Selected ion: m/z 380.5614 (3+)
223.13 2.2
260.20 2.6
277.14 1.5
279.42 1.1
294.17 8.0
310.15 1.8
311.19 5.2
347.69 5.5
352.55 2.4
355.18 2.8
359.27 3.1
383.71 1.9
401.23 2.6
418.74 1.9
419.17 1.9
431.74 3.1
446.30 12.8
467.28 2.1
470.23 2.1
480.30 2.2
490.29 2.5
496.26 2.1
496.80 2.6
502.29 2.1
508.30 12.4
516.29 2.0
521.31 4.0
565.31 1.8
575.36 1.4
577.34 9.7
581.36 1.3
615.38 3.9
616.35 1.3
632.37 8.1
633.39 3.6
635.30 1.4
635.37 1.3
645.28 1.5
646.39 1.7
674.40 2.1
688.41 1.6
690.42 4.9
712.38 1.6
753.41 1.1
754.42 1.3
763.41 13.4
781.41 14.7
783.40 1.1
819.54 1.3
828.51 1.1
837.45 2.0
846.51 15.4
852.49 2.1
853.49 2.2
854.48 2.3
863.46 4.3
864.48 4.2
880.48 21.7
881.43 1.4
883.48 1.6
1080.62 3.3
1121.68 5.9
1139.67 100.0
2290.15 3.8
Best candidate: RHK(hib)WSVLK
Confidence in the match: 90%
Mods: hydroxyisobutyrylation on K3 | Molecular formula: C53H86N16O12 | Calculated monoisotopic mass: 1138.6611 Da | Matched intensity: 67% | Protein: Cytochrome c1, heme protein, mitochondrial (Cyc1, Q9D0M3) | Organism: Mus musculus | Observed mass: 1138.662 Da | Residues whose order the peaks leave open: R1-H2, L7-K8
Peak identities: y2 +LK = 260.20, y3 +V = 359.27, y4 +S = 446.30, y5 +W = 632.37, y6 +K(hib) = 846.51, b2 +RH = 294.17, b3 +K(hib) = 508.30, b4 2+ +W = 347.69, b5 +S = 781.41, b6 +V = 880.48, y6-H2O = 828.51, b2-NH3 = 277.14, b3-H2O = 490.29, b5-H2O = 763.41, b6-NH3 = 863.46, a3 = 480.30, a5 = 753.41, precursor = 1139.67

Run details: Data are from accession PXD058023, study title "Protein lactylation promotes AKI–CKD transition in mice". organism=Mus musculus. Sample conditions: material: kidney. Protease: trypsin. Mass spectrometer: timsTOF Pro. Multiply charged fragments may be listed at their singly charged m/z, since the data were charge-deconvoluted.